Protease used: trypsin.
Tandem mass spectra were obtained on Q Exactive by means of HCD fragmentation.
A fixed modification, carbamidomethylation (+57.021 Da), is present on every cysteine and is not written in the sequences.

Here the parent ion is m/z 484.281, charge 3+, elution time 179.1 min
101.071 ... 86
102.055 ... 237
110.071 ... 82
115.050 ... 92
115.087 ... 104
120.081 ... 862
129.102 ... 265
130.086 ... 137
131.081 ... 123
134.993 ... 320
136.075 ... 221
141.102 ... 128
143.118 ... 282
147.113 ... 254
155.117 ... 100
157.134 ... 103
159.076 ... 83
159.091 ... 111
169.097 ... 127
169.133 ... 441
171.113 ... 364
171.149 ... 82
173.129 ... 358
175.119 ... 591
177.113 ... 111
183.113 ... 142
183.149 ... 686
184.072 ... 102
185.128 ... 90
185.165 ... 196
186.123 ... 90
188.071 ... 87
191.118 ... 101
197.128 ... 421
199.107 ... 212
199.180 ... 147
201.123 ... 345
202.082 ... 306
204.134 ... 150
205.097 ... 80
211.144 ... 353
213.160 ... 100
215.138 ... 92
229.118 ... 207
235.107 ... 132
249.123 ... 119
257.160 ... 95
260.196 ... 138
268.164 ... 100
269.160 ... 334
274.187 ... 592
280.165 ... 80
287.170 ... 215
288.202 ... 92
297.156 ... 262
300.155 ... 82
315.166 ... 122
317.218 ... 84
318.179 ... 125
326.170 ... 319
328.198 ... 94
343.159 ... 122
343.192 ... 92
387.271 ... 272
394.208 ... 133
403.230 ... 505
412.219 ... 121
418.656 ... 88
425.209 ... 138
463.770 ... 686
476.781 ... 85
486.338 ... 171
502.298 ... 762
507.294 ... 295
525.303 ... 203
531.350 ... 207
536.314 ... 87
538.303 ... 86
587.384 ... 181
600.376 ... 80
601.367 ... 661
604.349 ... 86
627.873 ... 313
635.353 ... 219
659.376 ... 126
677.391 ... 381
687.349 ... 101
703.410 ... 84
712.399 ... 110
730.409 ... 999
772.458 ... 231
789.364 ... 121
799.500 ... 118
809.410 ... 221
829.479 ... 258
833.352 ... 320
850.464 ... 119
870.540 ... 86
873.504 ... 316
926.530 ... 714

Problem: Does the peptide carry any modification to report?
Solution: No reportable modification.

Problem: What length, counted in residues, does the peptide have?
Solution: Length: 14 residues.

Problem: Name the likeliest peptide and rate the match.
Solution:
1) GGSLPLPVEVVEVR [near certain]

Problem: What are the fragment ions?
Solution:
ion	m/z
immonium E	102.06
b2	115.05
y1	175.12
b3-H2O	184.07
b3	202.08
y2-NH3	257.16
y2	274.19
a4	287.17
b4-H2O	297.16
b4	315.17
internal-PVE	326.17
b5-H2O	394.21
y3	403.23
b5	412.22
y8²⁺	463.77
y4	502.30
b6-H2O	507.29
b6	525.30
y5	601.37
b7-H2O	604.35
b8-H2O	703.41
y6-H2O	712.40
y6	730.41
y7	829.48
b9	850.46
y8	926.53

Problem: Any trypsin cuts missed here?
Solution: No missed sites.